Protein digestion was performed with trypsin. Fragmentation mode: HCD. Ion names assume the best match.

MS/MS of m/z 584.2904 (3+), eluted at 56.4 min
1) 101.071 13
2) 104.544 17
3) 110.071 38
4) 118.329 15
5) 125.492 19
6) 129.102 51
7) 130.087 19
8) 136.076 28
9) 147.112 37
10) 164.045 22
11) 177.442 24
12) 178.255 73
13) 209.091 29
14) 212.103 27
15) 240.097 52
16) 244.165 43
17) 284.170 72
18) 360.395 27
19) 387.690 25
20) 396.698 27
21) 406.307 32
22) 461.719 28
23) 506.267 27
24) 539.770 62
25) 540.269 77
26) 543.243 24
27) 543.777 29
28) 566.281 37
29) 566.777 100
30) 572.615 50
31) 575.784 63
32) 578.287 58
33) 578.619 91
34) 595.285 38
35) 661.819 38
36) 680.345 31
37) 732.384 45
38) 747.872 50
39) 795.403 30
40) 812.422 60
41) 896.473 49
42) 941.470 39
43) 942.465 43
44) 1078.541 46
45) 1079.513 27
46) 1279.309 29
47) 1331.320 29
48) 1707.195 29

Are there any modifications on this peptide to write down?
None to report.

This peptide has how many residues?
Its length is 15 residues.

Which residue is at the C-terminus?
Residue: lysine (K).

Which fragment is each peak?
578.619 → prec-NH3+++
540.269 → y9++ iso1
284.170 → y2
539.770 → y9++
812.422 → y7
578.287 → prec-H2O+++
240.097 → b2-NH3
129.102 → y1-H2O
747.872 → y13++
1078.541 → y9
942.465 → y8 iso1
941.470 → y8
595.285 → y5-NH3
110.071 → imm(H)
661.819 → y11++
147.112 → y1
795.403 → y7-NH3
396.698 → b7-H2O++
130.087 → y1-NH3
101.071 → a1

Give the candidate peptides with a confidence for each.
  QQTAMIHESLQAEHK 99%

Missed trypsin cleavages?
None present.

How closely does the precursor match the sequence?
The computed m/z is 584.2895; the error is therefore +1.5 ppm.